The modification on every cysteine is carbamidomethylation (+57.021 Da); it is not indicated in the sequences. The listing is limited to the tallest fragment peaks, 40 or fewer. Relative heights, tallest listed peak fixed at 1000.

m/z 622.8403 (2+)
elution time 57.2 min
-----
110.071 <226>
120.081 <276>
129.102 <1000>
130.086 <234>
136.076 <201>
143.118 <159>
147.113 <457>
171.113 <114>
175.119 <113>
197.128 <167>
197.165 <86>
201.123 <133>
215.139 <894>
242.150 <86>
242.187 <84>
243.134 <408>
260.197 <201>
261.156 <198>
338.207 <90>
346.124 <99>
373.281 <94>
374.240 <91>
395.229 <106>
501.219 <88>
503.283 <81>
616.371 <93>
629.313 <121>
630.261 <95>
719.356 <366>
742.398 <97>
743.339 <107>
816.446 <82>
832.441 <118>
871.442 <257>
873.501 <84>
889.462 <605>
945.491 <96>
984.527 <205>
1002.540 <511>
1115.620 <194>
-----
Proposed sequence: EIIGLSEEINK, 0.99
Modifications: none
Chemical formula: C54H93N13O20
Mass error: +0.1 ppm
Cleavages seen: 8 of 10
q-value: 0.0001
From protein: Methyl-accepting chemotaxis protein (GQ588_14545, A0A857DMX6)
Position in protein: 263-273
Residues the ladder does not order: E1-I2, S6-E7
Fragment ions:
| m/z | ion |
|---|---|
| 129.10 | y1-H2O |
| 130.09 | y1-NH3 |
| 143.12 | int(IG-CO) |
| 147.11 | y1 |
| 171.11 | int(IG) |
| 201.12 | int(LS) |
| 215.14 | a2 |
| 243.13 | b2 |
| 261.16 | y2 |
| 338.21 | b3-H2O |
| 346.12 | int(SEE) |
| 374.24 | y3 |
| 395.23 | b4-H2O |
| 503.28 | y4 |
| 719.36 | y6 |
| 742.40 | b7 |
| 832.44 | y7 |
| 871.44 | b8 |
| 889.46 | y8 |
| 984.53 | b9 |
| 1002.54 | y9 |

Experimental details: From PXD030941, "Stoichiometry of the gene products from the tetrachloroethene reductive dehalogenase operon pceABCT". The sample was prepared from Dehalobacter restrictus. Cleaved with trypsin. The mass spectrometer used was Orbitrap Exploris 480, with HCD as the fragmentation method.